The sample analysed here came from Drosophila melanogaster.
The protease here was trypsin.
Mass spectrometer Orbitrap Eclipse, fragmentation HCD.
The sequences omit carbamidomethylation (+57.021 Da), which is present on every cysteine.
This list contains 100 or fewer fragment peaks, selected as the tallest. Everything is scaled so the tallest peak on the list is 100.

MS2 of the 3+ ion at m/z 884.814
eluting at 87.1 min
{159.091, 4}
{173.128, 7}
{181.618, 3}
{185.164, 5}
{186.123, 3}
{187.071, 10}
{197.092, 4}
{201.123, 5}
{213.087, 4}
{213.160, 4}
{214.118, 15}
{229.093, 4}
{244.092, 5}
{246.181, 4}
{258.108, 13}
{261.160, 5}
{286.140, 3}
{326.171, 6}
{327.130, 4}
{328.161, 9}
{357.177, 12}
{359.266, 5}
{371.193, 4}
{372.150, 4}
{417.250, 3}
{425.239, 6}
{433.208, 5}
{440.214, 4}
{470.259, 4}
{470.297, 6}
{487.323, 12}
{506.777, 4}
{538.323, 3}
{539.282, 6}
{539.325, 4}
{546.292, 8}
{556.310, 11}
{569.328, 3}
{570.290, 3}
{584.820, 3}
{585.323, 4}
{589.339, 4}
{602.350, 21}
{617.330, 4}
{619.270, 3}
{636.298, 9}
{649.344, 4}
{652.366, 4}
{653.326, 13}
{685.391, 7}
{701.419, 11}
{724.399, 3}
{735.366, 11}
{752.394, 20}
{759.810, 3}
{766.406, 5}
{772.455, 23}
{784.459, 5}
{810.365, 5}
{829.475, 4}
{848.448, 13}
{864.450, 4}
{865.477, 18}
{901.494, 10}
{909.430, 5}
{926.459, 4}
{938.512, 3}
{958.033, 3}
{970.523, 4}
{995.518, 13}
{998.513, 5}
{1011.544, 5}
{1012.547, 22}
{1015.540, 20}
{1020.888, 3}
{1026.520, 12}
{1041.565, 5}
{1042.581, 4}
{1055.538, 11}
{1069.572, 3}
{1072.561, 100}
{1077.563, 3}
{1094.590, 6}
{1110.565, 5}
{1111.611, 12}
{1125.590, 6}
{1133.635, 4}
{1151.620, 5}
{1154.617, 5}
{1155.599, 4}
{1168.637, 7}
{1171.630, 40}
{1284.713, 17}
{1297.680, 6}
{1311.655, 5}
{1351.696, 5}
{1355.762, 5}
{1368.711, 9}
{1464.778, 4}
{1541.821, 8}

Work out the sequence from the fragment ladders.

The neutral mass calculated from the precursor m/z 884.814 and charge 3+ is 2651.420 Da.

The y ions, taken from the C-terminus, build up from water plus a proton (19.018):
y2 246.181: +227.163 = a gap that may be K + V (this step gives no order)
y3 359.266: +113.085 = L/I
y4 487.323: +128.057 = Q
y5 602.350: +115.027 = D
y6 701.419: +99.069 = V
y7 772.455: +71.036 = A
y8 901.494: +129.039 = E
y9 1015.540: +114.046 = N
y10 1072.561: +57.021 = G
y11 1171.630: +99.069 = V
y12 1284.713: +113.083 = L/I
y13 1355.762: +71.049 = A
y15 1541.821: +186.059 = a gap that may be A + D, or E + G (this step gives no order)
The gap from the last y ion to the whole peptide (MH+) is 1110.61, which corresponds to a gap, not read here

Starting from a proton (1.007), the b series reads from the N-terminus:
b2 214.118: +213.111 = a gap that may be G + R, or N + V (this step gives no order)
b3 328.161: +114.043 = N
b? 653.326: +325.165 = a gap, not read here
b? 752.394: +99.068 = V
b? 865.477: +113.083 = L/I
b? 1012.547: +147.070 = F
b? 1111.611: +99.064 = V
b? 1168.637: +57.026 = G
b? 1297.680: +129.043 = E
b? 1368.711: +71.031 = A

From these steps alone: [gap 213.111]N[gap 325.165]VLFVGEALVGNEAVDQL[gap 227.163]. Each L may be isoleucine.

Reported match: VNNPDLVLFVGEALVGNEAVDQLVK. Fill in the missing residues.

VN weighs 213.111, for the gap of 213.111.
PDL weighs 325.164, for the gap of 325.165.
VK weighs 227.163, for the gap of 227.163.
Calculated mass 2651.417 Da; observed 2651.420 Da.

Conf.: 0.98
Ion assignments: 185.16 int. LV-CO, 186.12 a2+, 187.07 int. GE, 197.09 b2-NH3+, 213.09 int. PD, 213.16 int. LV, 214.12 b2+, 229.09 int. NN, 244.09 int. NE, 246.18 y2+, 258.11 int. GEA, 261.16 int. LF, 286.14 int. VGE, 326.17 int. PDL, 327.13 int. NPD, 328.16 b3+, 357.18 int. DQL, 359.27 y3+, 371.19 int. GEAL, 372.15 int. GNEA, 417.25 int. LFVG, 425.24 int. PDLV, 433.21 int. FVGE, 440.21 int. NPDL, 470.30 y4-NH3+, 487.32 y4+, 538.32 int. PDLVL, 585.32 y5-NH3+, 602.35 y5+, 636.30 b6-NH3+, 653.33 b6+, 685.39 int. PDLVLF, 701.42 y6+, 724.40 a7+, 735.37 b7-NH3+, 752.39 b7+, 772.46 y7+, 848.45 b8-NH3+, 865.48 b8+, 901.49 y8+, 995.52 b9-NH3+, 998.51 y9-NH3+, 1012.55 b9+, 1015.54 y9+, 1055.54 y10-NH3+, 1072.56 y10+, 1094.59 b10-NH3+, 1111.61 b10+, 1168.64 b11+, 1171.63 y11+, 1284.71 y12+, 1297.68 b12+, 1351.70 b13-NH3+, 1355.76 y13+, 1368.71 b13+, 1464.78 b14-NH3+, 1541.82 y15+